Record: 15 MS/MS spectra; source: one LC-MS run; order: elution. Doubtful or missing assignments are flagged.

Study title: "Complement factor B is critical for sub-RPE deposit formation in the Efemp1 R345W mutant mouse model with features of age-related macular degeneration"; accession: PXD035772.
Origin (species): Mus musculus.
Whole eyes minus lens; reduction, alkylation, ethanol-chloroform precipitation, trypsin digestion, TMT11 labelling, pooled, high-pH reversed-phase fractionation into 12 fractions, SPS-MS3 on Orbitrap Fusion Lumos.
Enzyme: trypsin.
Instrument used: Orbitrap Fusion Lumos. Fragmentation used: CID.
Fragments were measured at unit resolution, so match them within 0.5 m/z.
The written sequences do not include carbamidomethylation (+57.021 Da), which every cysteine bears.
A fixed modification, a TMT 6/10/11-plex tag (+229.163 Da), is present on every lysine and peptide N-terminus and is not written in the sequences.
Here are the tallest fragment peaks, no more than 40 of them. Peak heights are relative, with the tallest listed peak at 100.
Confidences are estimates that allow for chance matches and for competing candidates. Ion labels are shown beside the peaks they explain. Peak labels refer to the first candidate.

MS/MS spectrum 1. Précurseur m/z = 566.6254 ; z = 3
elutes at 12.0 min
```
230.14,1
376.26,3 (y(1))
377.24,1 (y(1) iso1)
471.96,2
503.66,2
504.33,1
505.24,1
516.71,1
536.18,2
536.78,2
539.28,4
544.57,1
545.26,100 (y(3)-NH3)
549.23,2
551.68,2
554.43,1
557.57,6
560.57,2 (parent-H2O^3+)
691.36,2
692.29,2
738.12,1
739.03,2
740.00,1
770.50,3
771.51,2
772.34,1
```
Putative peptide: RGEM[+15.9949]TGEEGEK as its M+1 isotope - 25%
Neutral mass: 1696.854 Da (M+1 peak)

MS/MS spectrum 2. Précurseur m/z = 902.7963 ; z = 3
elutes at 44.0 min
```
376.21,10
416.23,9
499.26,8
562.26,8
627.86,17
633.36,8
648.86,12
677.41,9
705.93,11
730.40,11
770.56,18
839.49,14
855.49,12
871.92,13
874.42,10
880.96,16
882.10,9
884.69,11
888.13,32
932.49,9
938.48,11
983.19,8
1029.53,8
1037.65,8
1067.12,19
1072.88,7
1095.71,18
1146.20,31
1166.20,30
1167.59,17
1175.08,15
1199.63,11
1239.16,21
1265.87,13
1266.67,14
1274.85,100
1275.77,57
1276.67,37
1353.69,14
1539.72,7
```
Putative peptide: no confident match
Neutral mass: 2705.367 Da

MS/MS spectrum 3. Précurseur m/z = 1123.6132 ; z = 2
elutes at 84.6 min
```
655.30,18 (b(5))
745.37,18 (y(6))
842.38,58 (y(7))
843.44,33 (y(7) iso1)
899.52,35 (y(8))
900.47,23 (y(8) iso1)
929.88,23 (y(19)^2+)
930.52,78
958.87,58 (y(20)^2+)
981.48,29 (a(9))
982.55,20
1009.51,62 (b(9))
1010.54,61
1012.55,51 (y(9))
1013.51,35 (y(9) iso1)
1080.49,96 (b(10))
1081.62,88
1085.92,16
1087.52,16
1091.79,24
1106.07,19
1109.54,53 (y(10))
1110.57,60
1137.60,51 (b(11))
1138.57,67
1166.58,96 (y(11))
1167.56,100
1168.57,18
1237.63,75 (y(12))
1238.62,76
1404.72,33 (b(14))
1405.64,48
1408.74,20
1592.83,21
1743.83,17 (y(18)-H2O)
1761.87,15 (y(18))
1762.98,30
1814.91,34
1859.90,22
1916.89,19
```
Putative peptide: TGPP[+15.9949]GPSGIAGPP[+15.9949]GPP[+15.9949]GAAGK - 70%
Neutral mass: 2245.212 Da

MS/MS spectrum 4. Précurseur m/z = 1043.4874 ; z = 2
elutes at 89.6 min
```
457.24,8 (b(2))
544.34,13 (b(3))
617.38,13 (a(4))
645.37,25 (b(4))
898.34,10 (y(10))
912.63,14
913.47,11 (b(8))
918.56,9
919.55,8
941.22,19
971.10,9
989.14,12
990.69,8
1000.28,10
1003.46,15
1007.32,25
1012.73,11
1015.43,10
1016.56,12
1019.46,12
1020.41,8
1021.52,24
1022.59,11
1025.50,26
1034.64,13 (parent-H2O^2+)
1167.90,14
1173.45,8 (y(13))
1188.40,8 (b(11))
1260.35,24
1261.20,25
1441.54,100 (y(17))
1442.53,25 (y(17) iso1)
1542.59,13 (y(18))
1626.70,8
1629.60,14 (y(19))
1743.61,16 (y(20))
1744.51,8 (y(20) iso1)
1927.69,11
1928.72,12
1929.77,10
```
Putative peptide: LNSTPGGGSGMGGSGMGGYGR - 90%
Formula: C81[13C]4H137N26[15N]O30S2; Calculated mass: 2084.9571 Da; Explained intensity: 45%; Cleavages seen: 6 of 20; Species: Mus musculus; Neutral mass: 2084.960 Da; Residues the ladder does not order: P5-G8, S9-M11, G12-R21

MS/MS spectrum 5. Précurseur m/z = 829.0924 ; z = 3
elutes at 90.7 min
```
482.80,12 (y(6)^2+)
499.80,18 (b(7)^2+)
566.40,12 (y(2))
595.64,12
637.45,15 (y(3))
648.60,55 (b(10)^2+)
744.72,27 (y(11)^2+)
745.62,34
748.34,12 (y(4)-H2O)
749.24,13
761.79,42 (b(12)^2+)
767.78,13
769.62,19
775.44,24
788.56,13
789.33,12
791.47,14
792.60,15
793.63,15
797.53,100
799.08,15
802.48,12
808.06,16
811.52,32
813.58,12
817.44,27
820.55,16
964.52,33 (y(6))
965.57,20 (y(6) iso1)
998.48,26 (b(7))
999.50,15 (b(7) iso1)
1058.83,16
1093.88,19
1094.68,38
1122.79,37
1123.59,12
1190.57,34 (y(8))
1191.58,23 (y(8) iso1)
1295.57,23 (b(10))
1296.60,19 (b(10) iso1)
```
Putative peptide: RGEEPAEPAEPEPTEAW[+3.9949]K - 40%
Neutral mass: 2484.255 Da

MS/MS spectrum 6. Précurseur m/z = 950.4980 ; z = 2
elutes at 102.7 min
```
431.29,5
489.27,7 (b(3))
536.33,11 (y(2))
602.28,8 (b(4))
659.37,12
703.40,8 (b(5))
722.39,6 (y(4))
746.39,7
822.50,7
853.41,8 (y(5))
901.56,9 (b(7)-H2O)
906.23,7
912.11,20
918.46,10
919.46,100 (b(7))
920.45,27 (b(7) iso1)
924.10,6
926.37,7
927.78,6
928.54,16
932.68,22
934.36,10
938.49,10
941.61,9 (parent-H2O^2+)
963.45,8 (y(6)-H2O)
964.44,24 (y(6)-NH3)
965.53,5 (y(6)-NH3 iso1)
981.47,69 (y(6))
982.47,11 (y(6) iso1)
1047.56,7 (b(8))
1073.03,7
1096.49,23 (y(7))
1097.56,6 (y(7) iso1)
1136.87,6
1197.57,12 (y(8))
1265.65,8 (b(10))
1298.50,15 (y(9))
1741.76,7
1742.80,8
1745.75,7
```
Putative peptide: TGTLTTN[+0.9840]QMSVCK - 98%
Formula: C73[13C]8H140N18[15N]2O27S2; Calculated mass: 1898.9847 Da; Explained intensity: 68%; Cleavages seen: 9 of 12; Species: Mus musculus; Neutral mass: 1898.981 Da; Residues the ladder does not order: T1-T3, C12-K13

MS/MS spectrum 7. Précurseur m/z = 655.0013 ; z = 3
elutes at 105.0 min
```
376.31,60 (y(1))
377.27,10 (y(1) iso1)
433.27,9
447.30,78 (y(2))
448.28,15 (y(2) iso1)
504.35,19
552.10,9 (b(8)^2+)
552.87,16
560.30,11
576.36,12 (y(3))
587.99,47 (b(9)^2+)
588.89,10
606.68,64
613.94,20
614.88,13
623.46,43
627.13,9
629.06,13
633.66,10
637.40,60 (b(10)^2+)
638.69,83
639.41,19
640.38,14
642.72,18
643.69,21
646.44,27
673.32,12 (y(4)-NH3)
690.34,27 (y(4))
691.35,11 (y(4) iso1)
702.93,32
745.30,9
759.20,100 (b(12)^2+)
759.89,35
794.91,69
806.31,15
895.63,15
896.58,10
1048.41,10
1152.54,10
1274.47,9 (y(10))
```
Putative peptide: EP[+15.9949]CGGLEDAVNEAK - 25%
Neutral mass: 1961.982 Da

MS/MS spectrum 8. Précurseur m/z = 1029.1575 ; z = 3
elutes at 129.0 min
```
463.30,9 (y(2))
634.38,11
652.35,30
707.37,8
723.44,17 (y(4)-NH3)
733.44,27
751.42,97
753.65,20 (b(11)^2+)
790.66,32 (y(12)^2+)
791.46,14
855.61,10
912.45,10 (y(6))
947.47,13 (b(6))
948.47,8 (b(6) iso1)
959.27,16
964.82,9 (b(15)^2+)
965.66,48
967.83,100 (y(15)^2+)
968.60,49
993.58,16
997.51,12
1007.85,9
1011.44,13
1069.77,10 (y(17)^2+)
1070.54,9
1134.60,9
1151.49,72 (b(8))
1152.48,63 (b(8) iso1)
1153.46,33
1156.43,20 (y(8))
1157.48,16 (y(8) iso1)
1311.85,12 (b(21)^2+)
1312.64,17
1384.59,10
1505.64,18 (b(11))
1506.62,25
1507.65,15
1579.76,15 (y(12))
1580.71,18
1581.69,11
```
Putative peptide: EEVTMQGM[+15.9949]PQEPVNIEDGDNYSK as its M+1 isotope - 70%; EEVTM[+15.9949]QGMPQEPVNIEDGDNYSK as its M+1 isotope - 15%
Species: Mus musculus; Neutral mass: 3084.451 Da (M+1 peak)

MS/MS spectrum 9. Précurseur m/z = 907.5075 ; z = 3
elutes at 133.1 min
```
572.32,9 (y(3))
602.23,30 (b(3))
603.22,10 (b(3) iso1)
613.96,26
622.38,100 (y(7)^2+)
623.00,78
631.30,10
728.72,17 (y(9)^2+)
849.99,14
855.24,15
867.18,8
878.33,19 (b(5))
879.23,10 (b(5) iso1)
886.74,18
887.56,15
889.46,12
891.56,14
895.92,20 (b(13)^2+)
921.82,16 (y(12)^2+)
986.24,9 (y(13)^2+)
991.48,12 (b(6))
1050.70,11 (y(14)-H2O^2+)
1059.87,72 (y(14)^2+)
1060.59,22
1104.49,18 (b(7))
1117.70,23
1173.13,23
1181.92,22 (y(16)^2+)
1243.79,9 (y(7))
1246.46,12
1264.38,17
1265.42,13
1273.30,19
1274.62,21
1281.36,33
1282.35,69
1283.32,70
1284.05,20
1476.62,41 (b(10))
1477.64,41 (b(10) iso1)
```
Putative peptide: QEDFELLCPDGTRKPVK as its M+1 isotope - 99%
Formula: C112[13C]12H202N27[15N]3O35S; Calculated mass: 2718.4983 Da; Explained intensity: 46%; Cleavages seen: 10 of 16; Neutral mass: 2719.501 Da (M+1 peak); Residues the ladder does not order: E2-D3, P9-D10, G11-R13, P15-K17

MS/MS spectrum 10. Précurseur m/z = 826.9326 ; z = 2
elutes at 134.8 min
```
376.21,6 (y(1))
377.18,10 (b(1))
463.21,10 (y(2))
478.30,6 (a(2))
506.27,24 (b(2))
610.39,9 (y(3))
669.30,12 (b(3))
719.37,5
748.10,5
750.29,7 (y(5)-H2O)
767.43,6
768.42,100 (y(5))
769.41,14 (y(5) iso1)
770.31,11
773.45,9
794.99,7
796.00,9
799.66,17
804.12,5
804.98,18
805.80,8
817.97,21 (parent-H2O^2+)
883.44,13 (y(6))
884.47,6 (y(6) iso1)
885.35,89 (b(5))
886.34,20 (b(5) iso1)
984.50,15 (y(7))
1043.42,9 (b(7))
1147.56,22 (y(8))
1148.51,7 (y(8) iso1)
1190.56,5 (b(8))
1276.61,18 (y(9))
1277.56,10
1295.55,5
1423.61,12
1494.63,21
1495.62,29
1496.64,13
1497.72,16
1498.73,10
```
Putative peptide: FEYTDGTFSK - 99%
Formula: C71[13C]8H115N13[15N]2O23; Calculated mass: 1651.8499 Da; Explained intensity: 66%; Cleavages seen: 8 of 9; Species: Mus musculus; Neutral mass: 1651.851 Da; Residues the ladder does not order: G6-T7

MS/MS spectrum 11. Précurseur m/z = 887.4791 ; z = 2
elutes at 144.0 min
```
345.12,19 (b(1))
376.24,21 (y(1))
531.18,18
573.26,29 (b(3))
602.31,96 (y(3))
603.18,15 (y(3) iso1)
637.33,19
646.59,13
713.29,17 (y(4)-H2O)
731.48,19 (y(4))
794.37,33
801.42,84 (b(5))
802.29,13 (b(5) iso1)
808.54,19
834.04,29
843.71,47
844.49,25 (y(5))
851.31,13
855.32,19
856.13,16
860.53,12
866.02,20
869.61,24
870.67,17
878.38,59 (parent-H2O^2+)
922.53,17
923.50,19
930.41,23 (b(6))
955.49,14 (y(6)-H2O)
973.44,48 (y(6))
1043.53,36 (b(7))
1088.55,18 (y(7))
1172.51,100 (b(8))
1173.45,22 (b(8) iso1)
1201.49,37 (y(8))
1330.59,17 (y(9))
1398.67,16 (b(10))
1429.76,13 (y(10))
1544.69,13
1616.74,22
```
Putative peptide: DVELN[+0.9840]ELEPEK - 99%
Formula: C72[13C]8H130N14[15N]2O28; Calculated mass: 1772.9450 Da; Explained intensity: 67%; Cleavages seen: 9 of 10; Species: Mus musculus; Neutral mass: 1772.944 Da; Residues the ladder does not order: P9-E10

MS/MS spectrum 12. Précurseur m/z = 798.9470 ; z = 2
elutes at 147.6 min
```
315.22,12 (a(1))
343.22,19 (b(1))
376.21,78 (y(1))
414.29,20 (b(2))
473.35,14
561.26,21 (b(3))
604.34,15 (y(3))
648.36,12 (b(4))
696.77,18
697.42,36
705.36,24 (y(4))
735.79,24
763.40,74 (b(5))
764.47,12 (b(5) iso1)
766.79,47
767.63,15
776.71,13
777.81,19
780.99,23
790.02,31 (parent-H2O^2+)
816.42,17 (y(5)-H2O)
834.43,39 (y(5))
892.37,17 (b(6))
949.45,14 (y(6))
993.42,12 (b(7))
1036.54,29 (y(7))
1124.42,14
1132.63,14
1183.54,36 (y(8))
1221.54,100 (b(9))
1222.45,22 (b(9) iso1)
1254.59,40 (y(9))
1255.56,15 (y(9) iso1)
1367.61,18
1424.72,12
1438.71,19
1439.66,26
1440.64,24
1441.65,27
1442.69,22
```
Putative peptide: LAFSDETLDK - 99%
Formula: C66[13C]8H119N13[15N]2O23; Calculated mass: 1595.8812 Da; Explained intensity: 63%; Cleavages seen: 8 of 9; Neutral mass: 1595.879 Da; Residues the ladder does not order: L8-D9

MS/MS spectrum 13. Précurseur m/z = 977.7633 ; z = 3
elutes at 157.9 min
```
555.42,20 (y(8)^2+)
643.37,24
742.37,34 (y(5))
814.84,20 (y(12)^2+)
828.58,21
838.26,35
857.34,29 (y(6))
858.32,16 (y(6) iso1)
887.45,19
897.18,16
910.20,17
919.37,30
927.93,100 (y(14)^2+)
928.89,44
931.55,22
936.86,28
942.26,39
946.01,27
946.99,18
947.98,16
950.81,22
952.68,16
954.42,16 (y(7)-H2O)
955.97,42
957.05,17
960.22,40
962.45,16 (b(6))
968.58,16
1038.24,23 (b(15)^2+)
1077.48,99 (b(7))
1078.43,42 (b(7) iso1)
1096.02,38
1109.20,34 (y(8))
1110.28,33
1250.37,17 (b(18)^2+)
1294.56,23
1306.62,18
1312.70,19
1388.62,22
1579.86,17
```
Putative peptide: QAYEIQDPEDW[+3.9949]DVHDDFYCPR - 35%
Neutral mass: 2930.268 Da

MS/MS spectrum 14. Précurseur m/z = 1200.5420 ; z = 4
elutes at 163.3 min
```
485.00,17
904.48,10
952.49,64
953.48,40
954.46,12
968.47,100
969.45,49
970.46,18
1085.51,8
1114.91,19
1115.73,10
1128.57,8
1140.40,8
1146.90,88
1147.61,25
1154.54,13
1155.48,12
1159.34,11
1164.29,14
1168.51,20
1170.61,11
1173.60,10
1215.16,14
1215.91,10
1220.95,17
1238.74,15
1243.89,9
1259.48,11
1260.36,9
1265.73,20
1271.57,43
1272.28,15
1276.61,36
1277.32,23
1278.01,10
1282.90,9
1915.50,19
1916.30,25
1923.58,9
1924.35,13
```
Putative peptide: unknown
Neutral mass: 4798.139 Da

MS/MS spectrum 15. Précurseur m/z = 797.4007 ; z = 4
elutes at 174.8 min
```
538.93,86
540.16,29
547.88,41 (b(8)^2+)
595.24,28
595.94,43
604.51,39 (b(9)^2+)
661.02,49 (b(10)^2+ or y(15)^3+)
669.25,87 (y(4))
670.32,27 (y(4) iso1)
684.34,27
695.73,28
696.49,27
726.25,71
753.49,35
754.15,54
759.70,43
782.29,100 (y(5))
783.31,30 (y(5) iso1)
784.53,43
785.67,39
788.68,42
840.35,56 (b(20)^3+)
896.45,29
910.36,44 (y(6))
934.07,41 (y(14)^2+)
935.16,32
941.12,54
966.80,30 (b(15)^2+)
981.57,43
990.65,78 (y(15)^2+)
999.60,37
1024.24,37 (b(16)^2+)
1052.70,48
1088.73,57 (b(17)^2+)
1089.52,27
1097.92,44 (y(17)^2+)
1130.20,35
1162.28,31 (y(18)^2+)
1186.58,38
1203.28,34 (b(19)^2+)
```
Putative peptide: HPNGTQETILLNHTFNETQIEW[+31.9898]FR - 85%
Formula: C139[13C]4H213N38[15N]O44; Calculated mass: 3185.5733 Da; Explained intensity: 47%; Cleavages seen: 11 of 23; Species: Mus musculus; Neutral mass: 3185.574 Da; Residues the ladder does not order: H1-Q6, L11-F15, E21-R24